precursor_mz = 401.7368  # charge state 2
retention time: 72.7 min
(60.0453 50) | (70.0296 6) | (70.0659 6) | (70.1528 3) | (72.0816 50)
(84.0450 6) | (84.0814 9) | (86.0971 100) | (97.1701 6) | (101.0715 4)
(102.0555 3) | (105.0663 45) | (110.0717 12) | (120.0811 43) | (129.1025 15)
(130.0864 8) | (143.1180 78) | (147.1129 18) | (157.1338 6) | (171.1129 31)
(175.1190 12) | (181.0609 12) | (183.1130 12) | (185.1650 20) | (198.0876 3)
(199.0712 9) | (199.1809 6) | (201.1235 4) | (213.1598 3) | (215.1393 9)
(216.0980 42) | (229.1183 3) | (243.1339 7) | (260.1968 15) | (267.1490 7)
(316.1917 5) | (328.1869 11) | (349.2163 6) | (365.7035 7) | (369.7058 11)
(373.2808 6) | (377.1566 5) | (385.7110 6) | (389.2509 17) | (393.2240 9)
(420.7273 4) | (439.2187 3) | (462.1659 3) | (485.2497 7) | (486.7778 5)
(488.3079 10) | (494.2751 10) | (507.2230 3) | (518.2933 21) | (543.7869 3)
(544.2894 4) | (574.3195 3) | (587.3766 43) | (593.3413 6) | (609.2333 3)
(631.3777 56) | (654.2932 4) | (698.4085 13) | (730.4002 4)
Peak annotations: y1 (147.1129), y2 (260.1968), y3 (373.2808), y4 (488.3079), y5 (587.3766), b2 (216.0980), y1-18 (129.1025), y1-17 (130.0864), y6-17 (698.4085), y6-18^2 (349.2163), b2-18 (198.0876), b2-17 (199.0712), a1 (60.0453), p-17^2 (393.2240), internal DI-28 (201.1235), internal DI (229.1183), internal VDI (328.1869), imm(V) (72.0816), imm(Q-17) (84.0450), imm(K-17) (84.0814), imm(L/I) (86.0971), imm(Q) (101.0715)
Rank 1: SQVDILK
Estimated confidence: 98%
Lower-ranked matches: nothing close
Molecular formula: C35H63N9O12 | Monoisotopic mass: 801.4596 Da | Precursor error: -0.7 ppm | Share of listed intensity explained: 46% | Backbone bonds with an ion: 5 of 6 | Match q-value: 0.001 | Measured neutral mass: 801.459 Da

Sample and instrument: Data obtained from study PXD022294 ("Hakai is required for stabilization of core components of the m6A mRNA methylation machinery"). The sample comes from Drosophila melanogaster. Recorded for this sample: strain: S2R+; material: cells; genotype: control knockdown (lacZ dsRNA). Proteins were proteolysed with trypsin. Spectra from Q Exactive Plus, fragmentation method HCD.